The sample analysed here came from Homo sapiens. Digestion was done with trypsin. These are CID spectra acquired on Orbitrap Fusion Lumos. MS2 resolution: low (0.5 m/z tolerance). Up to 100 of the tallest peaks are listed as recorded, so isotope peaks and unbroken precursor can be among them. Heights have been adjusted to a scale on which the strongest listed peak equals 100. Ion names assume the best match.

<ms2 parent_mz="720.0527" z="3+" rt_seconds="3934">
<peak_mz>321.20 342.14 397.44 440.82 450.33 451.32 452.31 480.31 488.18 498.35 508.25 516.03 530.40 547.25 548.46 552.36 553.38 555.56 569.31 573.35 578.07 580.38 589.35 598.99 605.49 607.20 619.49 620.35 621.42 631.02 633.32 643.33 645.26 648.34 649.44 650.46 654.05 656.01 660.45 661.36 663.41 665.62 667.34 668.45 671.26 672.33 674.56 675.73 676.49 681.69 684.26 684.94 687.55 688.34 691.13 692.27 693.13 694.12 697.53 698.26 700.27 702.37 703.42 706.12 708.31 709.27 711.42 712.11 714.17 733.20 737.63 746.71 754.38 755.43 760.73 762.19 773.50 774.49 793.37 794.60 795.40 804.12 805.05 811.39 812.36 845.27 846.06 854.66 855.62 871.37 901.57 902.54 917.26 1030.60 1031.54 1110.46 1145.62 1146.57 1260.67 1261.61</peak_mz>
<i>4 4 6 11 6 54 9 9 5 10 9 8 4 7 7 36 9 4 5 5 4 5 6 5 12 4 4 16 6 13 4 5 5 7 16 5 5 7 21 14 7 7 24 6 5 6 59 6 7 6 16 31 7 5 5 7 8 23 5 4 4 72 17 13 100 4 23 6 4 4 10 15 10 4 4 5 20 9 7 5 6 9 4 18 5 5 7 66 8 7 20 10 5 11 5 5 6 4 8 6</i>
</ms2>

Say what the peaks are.
451.32 y1, 552.36 y2, 667.34 y3, 754.38 y4, 811.39 y5, 547.25 b2, 660.45 b3, 773.50 b4, 901.57 b5, 1030.60 b6, 1145.62 b7, 573.35 b7^2, 1260.67 b8, 631.02 b8^2, 674.56 b9^2, 746.71 b11^2, 804.12 b12^2, 854.66 b13^2, 649.44 y3-H2O, 498.35 y7-H2O^2, 620.35 y9-H2O^2, 684.26 y10-H2O^2, 452.31 y1 M+1, 553.38 y2 M+1, 668.45 y3 M+1, 774.49 b4 M+1, 812.36 y5 M+1, 902.54 b5 M+1, 1031.54 b6 M+1, 1146.57 b7 M+1, 1261.61 b8 M+1

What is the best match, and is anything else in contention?
[TMTpro]-ELLLQEDDSGSDTK[TMTpro], 99%

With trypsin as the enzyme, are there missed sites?
There are none.

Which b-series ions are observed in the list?
b2, b3, b4, b5, b6, b7, b8, b9, b11, b12 and b13.

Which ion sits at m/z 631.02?
The annotation at m/z 631.02 is b8^2, which stands for the first 8 residues (ELLLQEDD), charge 2+.

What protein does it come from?
Protein Daple (CCDC88C, Q9P219), residues 943 to 956.